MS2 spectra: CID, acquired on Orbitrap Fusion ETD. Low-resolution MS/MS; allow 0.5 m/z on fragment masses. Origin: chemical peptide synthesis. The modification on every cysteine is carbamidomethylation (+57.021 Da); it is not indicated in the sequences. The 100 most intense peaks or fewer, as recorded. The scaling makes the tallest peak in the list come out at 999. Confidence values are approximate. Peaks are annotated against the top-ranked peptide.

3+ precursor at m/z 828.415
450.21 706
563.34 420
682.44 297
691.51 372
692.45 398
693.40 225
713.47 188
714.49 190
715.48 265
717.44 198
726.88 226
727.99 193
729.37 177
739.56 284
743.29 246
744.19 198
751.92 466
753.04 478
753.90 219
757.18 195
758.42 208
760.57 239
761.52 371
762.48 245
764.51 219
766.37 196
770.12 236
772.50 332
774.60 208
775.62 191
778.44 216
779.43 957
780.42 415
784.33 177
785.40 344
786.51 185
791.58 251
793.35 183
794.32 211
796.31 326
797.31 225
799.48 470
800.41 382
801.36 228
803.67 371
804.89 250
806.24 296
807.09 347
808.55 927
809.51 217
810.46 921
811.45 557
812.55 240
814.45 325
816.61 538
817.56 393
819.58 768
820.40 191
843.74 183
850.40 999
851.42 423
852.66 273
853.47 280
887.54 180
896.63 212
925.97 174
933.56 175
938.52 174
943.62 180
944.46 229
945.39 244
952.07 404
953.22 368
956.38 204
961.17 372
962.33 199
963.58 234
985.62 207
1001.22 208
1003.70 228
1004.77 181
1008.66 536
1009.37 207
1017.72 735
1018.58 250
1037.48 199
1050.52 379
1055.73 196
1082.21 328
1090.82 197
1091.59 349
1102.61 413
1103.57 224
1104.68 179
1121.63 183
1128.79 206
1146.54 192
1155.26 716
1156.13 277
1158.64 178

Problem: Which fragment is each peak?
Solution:
450.21,y3 +FQR
563.34,y4 +L
692.45,y5 +E
779.43,y6 +S
850.40,y7 +A
963.58,y8 +L
1050.52,y9 +S
1121.63,y10 +A
691.51,y12^2 +PY
726.88,y13^2 +A
944.46,b8
1102.61,b10 +SA
717.44,b13^2 +PYA
896.63,b17^2
961.17,b18^2 +E
1017.72,b19^2 +L
1155.26,b21^2 +FQ
693.40,y5+i
780.42,y6+i
851.42,y7+i

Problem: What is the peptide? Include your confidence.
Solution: LSYLCHAVSAPYASLASELFQR (99%)

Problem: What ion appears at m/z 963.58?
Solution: That peak, m/z 963.58, is y8: the last 8 residues (LASELFQR), charge 1+.

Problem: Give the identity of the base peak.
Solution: m/z 850.40 is y7: the last 7 residues (ASELFQR), charge 1+.

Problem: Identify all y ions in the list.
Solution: y3, y4, y5, y6, y7, y8, y9, y10, y12 and y13.